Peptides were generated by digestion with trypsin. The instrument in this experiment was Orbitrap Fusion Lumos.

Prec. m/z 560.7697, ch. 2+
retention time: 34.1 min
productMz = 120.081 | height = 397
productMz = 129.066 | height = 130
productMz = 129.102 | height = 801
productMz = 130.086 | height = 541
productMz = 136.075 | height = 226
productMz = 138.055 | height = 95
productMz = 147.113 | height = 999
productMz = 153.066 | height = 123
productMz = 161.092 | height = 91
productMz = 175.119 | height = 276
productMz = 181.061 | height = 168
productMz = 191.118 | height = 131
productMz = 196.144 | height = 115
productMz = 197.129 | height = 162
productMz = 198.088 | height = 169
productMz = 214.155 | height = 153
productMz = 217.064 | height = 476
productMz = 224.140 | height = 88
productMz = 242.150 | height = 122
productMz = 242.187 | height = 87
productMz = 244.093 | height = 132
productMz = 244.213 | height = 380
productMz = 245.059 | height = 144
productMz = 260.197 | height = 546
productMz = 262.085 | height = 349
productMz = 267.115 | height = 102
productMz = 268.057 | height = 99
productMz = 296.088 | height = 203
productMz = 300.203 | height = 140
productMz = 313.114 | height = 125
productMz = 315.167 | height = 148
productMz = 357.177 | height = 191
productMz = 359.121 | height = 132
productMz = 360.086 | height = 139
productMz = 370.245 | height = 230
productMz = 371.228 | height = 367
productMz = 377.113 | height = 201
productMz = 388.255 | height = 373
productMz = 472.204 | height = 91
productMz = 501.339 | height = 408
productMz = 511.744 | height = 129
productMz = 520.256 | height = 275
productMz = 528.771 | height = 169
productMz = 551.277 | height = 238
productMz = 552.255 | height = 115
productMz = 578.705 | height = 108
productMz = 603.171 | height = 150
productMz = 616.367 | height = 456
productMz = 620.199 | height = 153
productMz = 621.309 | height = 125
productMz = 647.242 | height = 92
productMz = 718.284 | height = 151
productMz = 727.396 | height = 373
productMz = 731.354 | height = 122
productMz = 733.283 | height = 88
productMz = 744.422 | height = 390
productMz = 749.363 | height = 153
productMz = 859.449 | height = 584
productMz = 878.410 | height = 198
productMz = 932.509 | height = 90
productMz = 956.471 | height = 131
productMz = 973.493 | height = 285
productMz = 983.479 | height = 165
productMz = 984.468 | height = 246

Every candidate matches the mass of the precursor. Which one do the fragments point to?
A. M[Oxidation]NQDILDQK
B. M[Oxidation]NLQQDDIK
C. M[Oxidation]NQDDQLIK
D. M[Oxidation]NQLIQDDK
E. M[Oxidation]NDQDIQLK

E; M[Oxidation]NDQDIQLK. Matches among the b and y ions: 5 for A, 5 for B, 8 for C, 4 for D and 12 for E.

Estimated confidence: very strong, 99%
Marked peaks:
- y1-H2O, 129.102
- y1-NH3, 130.086
- y1, 147.113
- b2-CH4SO, 198.088
- internal IQ-CO, 214.155
- internal IQ, 242.150
- y2-H2O, 242.187
- internal DQ, 244.093
- b2-NH3, 245.059
- y2, 260.197
- b2, 262.085
- b3-CH4SO, 313.114
- internal QDI, 357.177
- internal DQD, 359.121
- b3-NH3, 360.086
- y3-H2O, 370.245
- y3-NH3, 371.228
- b3, 377.113
- y3, 388.255
- internal DQDI, 472.204
- y4, 501.339
- precursor-CH4SO²⁺, 528.771
- precursor-NH3²⁺, 552.255
- b5-NH3, 603.171
- y5, 616.367
- b5, 620.199
- y6-NH3, 727.396
- b6, 733.283
- y6, 744.422
- y7, 859.449
- y8-NH3, 956.471
- y8, 973.493